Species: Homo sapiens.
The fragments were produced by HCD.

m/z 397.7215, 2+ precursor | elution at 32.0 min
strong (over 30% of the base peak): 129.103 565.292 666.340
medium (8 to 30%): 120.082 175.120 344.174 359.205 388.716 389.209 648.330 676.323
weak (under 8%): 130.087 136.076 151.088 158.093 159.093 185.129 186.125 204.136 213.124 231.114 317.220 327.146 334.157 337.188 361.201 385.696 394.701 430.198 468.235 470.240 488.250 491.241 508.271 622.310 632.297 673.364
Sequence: KTGFWR
Match confidence: high, 99%
Precursor error: +6.2 ppm | Share of listed intensity explained: 67% | Cleavages seen: 5 of 5 | Observed mass: 793.428 Da
Assignments: 175.120 = y1 +R | 361.201 = y2 +W | 508.271 = y3 +F | 565.292 = y4 +G | 666.340 = y5 +T | 158.093 = y1-NH3 | 344.174 = y2-NH3 | 491.241 = y3-NH3 | 648.330 = y5-H2O | 213.124 = b2-NH3 | 388.716 = p-H2O^2 | 389.209 = p-NH3^2 | 334.157 = internal FW | 120.082 = immonium F | 159.093 = immonium W